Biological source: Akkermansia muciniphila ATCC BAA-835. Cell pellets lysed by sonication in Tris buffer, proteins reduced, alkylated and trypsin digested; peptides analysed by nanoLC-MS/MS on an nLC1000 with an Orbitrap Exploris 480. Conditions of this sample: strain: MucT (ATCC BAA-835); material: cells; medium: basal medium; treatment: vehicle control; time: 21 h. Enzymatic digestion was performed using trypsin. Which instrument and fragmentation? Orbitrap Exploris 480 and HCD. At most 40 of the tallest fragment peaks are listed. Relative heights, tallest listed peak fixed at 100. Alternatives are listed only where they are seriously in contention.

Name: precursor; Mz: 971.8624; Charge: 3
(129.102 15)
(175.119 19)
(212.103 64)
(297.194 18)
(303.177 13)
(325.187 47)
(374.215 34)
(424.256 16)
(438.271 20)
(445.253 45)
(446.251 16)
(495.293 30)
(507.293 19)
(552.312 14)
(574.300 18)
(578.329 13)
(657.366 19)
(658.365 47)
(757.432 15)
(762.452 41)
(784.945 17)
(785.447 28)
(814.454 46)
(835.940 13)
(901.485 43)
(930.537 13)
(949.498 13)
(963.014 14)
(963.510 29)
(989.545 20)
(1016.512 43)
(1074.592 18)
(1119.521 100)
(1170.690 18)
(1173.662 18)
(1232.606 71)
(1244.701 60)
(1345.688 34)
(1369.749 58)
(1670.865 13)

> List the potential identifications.
LAAPAAGPLPAGSVAPNILLCDSGVNVAAQR
Confidence: very strong, 99%

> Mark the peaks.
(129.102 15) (unassigned)
(175.119 19) (y1+)
(212.103 64) (internal PN)
(297.194 18) (unassigned)
(303.177 13) (y2+)
(325.187 47) (internal PNI)
(374.215 34) (y3+)
(424.256 16) (b5+)
(438.271 20) (internal PNIL)
(445.253 45) (y4+)
(446.251 16) (unassigned)
(495.293 30) (b6+)
(507.293 19) (internal PAAGPL)
(552.312 14) (b7+)
(574.300 18) (unassigned)
(578.329 13) (unassigned)
(657.366 19) (unassigned)
(658.365 47) (y6+)
(757.432 15) (y7+)
(762.452 41) (b9+)
(784.945 17) (unassigned)
(785.447 28) (unassigned)
(814.454 46) (y8+)
(835.940 13) (unassigned)
(901.485 43) (y9+)
(930.537 13) (b11+)
(949.498 13) (unassigned)
(963.014 14) (unassigned)
(963.510 29) (unassigned)
(989.545 20) (unassigned)
(1016.512 43) (y10+)
(1074.592 18) (b13+)
(1119.521 100) (y11+)
(1170.690 18) (unassigned)
(1173.662 18) (b14+)
(1232.606 71) (y12+)
(1244.701 60) (b15+)
(1345.688 34) (y13+)
(1369.749 58) (unassigned)
(1670.865 13) (unassigned)